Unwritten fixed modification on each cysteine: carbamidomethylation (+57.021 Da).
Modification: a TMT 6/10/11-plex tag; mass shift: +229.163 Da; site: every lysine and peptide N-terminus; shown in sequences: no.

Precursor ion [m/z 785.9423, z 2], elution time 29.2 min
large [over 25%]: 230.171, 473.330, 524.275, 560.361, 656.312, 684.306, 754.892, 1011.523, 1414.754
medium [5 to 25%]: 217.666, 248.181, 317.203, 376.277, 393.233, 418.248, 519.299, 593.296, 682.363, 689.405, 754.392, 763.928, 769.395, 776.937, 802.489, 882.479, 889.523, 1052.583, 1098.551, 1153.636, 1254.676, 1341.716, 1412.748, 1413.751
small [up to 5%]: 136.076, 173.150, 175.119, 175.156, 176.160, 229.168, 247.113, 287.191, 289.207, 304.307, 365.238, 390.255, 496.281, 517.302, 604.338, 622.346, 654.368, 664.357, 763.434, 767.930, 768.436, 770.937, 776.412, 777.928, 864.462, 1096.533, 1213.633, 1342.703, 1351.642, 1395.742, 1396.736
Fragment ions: y1 +K (376.277), y2 +P (473.330), y3 +S (560.361), y4 +E (689.405), y5 +L (802.489), y6 +S (889.523), y7 +Y (1052.583), y8 +T (1153.636), y9 +T (1254.676), b1 +S (317.203), b2 +T (418.248), b3 +T (519.299), b4 +Y (682.363), b5 +S (769.395), b6 +L (882.479), b7 +E (1011.523), b8 +S (1098.551), y5-17^2 (393.233), b4-18 (664.357), b6-18 (864.462), a1 (289.207), a2 (390.255), a4 (654.368), parent-18^2 (776.937), imm. Y (136.076), cleaved tag (230.171)
Best match: STTYSLESPK (confident, 99%)
PTMs: only the fixed ones
Molecular formula: C64[13C]8H117N13[15N]2O23
Calculated mass: 1569.8656 Da
Precursor error: +2.8 ppm
Matched intensity: 48%
Backbone bonds with an ion: 9 of 9
Neutral mass: 1569.870 Da
Residues whose order the peaks leave open: none

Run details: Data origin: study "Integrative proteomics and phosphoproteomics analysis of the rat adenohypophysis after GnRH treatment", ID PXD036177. Taxon: Rattus norvegicus. Sample conditions: material: adenohypophysis; multiplexed conditions: negative control and GnRH (gonadorelin) treated. The enzyme used for digestion was trypsin. Acquisition: HCD on Q Exactive HF.